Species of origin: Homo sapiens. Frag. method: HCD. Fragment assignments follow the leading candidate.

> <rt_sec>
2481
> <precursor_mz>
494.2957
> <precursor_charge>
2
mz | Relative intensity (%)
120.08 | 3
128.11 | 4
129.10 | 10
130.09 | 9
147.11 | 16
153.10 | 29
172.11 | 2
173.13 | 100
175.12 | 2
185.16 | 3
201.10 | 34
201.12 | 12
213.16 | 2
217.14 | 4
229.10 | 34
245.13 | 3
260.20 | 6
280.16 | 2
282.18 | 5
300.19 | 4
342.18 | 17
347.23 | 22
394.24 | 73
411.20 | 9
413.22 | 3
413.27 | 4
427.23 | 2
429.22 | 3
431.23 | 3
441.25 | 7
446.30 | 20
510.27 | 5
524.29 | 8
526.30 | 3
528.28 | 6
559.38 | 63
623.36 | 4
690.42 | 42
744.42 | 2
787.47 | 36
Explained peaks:
- 147.11: y1
- 260.20: y2
- 347.23: y3
- 446.30: y4
- 559.38: y5
- 690.42: y6
- 787.47: y7
- 394.24: y7^2+
- 201.12: b2
- 429.22: b4
- 129.10: y1-H2O
- 130.09: y1-NH3
- 280.16: b3-H2O
- 411.20: b4-H2O
- 524.29: b5-H2O
- 623.36: b6-H2O
- 173.13: a2
- 185.16: internal-IV-CO
- 201.10: internal-PM-CO
- 213.16: internal-IV
- 217.14: internal-MI-CO
- 229.10: internal-PM
- 245.13: internal-MI
- 282.18: internal-IVS-H2O
- 300.19: internal-IVS
- 342.18: internal-LPM
- 431.23: internal-MIVS
- 441.25: internal-PMIV
- 528.28: internal-PMIVS
Putative IDs:
1. SLPMIVSIK: 99%
Mass error: -6.7 ppm | Share of listed intensity explained: 91% | Stretches of unproven order: S1-L2